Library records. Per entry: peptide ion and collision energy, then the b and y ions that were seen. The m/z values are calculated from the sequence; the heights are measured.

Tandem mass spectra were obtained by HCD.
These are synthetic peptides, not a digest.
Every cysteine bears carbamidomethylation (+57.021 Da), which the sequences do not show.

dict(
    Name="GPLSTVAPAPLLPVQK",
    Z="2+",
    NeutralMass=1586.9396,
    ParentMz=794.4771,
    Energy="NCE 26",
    mz=[155.08, 268.17, 275.17, 355.20, 456.25, 471.29, 481.81, 555.31, 584.38, 626.35, 794.51, 865.55, 962.60, 1004.58, 1033.64, 1117.66, 1132.71, 1233.76, 1320.79],
    abundance=[6, 6, 2, 6, 3, 35, 1, 8, 4, 10, 24, 3, 100, 1, 56, 7, 16, 7, 6],
    ion=["b2", "b3", "y2", "b4", "b5", "y4", "y9 2+", "b6", "y5", "b7", "y7", "y8", "y9", "b11", "y10", "b12", "y11", "y12", "y13"]
)

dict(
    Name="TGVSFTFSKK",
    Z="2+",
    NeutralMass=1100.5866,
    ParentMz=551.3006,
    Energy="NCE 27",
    mz=[147.11, 159.08, 258.14, 275.21, 345.18, 362.24, 422.73, 472.27, 492.25, 500.78, 509.31, 593.29, 610.36, 757.42, 844.46, 943.52, 955.49, 1000.55],
    abundance=[6, 22, 23, 3, 7, 6, 10, 31, 2, 22, 7, 1, 18, 25, 100, 13, 2, 7],
    ion=["y1", "b2", "b3", "y2", "b4", "y3", "y7 2+", "y8 2+", "b5", "y9 2+", "y4", "b6", "y5", "y6", "y7", "y8", "b9", "y9"]
)

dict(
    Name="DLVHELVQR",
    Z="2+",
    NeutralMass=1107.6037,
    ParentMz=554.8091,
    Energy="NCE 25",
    mz=[175.12, 229.12, 303.18, 328.19, 391.22, 402.25, 440.75, 465.25, 497.30, 515.33, 594.29, 644.37, 707.37, 781.43, 806.44, 880.50, 934.50],
    abundance=[5, 28, 7, 6, 100, 9, 48, 16, 16, 19, 12, 38, 7, 46, 5, 7, 3],
    ion=["y1", "b2", "y2", "b3", "y6 2+", "y3", "y7 2+", "b4", "y8 2+", "y4", "b5", "y5", "b6", "y6", "b7", "y7", "b8"]
)

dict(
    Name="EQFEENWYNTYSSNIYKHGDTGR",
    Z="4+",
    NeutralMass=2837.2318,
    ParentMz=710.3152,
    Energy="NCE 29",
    mz=[258.11, 321.65, 333.19, 385.70, 405.18, 445.55, 467.23, 499.91, 505.24, 523.77, 533.59, 534.22, 571.60, 580.79, 624.31, 625.96, 642.30, 663.26, 667.83, 687.99, 726.00, 749.36, 769.01, 770.39, 777.30, 799.88, 856.90, 861.05, 933.45, 938.43, 963.38, 1031.47, 1046.54, 1088.50, 1153.02, 1160.58, 1217.54, 1247.61, 1334.64],
    abundance=[19, 5, 29, 3, 5, 3, 8, 4, 16, 4, 4, 5, 4, 8, 18, 4, 38, 3, 59, 4, 3, 61, 3, 10, 10, 54, 100, 4, 16, 51, 15, 8, 4, 8, 3, 4, 3, 4, 5],
    ion=["b2", "y6 2+", "y3", "y7 2+", "b3", "y12 3+", "y8 2+", "y13 3+", "y5", "y9 2+", "y14 3+", "b4", "y15 3+", "y10 2+", "y11 2+", "y16 3+", "y6", "b5", "y12 2+", "y17 3+", "y18 3+", "y13 2+", "y19 3+", "y7", "b6", "y14 2+", "y15 2+", "y21 3+", "y8", "y16 2+", "b7", "y17 2+", "y9", "y18 2+", "y19 2+", "y10", "y20 2+", "y11", "y12"]
)

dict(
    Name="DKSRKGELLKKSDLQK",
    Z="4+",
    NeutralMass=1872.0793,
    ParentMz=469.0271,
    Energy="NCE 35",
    mz=[147.11, 166.08, 244.13, 275.17, 308.18, 331.16, 336.69, 359.71, 388.26, 401.21, 423.76, 428.60, 457.61, 457.76, 480.30, 487.26, 495.95, 503.28, 514.30, 514.98, 533.65, 536.84, 543.99, 576.33, 578.35, 586.69, 590.31, 601.36, 615.36, 629.87, 642.39, 672.38, 685.91, 718.41, 743.42, 799.96, 801.42, 846.50, 914.51, 1027.59],
    abundance=[60, 1, 10, 11, 4, 4, 6, 28, 29, 13, 9, 42, 15, 34, 10, 2, 30, 12, 43, 3, 42, 7, 100, 24, 30, 7, 79, 3, 3, 4, 6, 4, 4, 28, 18, 13, 7, 6, 8, 11],
    ion=["y1", "b3 2+", "b2", "y2", "b5 2+", "b3", "b6 2+", "y6 2+", "y3", "b7 2+", "y7 2+", "b11 3+", "b12 3+", "b8 2+", "y8 2+", "b4", "b13 3+", "y4", "b9 2+", "y13 3+", "b14 3+", "y9 2+", "y14 3+", "b15 3+", "b10 2+", "y15 3+", "y5", "y10 2+", "b5", "y11 2+", "b11 2+", "b6", "b12 2+", "y6", "b13 2+", "b14 2+", "b7", "y7", "b8", "b9"]
)

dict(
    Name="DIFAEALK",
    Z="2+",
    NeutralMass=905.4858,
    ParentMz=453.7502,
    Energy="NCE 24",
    mz=[147.11, 229.12, 260.20, 331.23, 339.69, 376.19, 460.28, 531.31, 678.38],
    abundance=[2, 19, 2, 3, 7, 2, 5, 18, 100],
    ion=["y1", "b2", "y2", "y3", "y6 2+", "b3", "y4", "y5", "y6"]
)